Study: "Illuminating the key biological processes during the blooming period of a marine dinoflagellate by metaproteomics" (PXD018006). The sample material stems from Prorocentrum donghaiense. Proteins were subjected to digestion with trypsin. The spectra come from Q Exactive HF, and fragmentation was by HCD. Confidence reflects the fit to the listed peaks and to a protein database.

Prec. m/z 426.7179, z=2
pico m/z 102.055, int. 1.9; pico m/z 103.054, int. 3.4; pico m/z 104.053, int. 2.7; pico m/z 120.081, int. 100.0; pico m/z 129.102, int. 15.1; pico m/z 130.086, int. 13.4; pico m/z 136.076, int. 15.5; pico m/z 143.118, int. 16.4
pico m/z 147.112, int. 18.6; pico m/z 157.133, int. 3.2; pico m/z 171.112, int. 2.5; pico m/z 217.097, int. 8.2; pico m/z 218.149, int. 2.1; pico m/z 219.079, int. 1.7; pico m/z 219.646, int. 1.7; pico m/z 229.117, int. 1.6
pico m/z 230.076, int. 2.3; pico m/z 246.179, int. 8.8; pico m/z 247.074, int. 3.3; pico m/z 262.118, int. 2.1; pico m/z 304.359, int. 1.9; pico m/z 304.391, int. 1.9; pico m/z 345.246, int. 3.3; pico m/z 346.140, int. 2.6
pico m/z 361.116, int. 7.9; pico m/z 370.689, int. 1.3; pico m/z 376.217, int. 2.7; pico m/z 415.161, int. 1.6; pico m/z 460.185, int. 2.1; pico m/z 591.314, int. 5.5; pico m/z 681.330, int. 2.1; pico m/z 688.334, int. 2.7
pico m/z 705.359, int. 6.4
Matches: {"FNDMVVK": "confident, 99%"}
Intensity explained: 74%
Neutral mass: 851.421 Da
Order not shown by the fragments: D3-M4
Labelled peaks: 104.053 is Imm-M | 120.081 is Imm-F | 129.102 is y1-H2O | 130.086 is y1-NH3 | 147.112 is y1 | 219.079 is internal DM-CO | 230.076 is internal ND | 246.179 is y2 | 247.074 is internal DM | 262.118 is b2 | 345.246 is y3 | 346.140 is internal DMV | 361.116 is internal NDM | 460.185 is internal NDMV | 591.314 is y5 | 688.334 is y6-NH3 | 705.359 is y6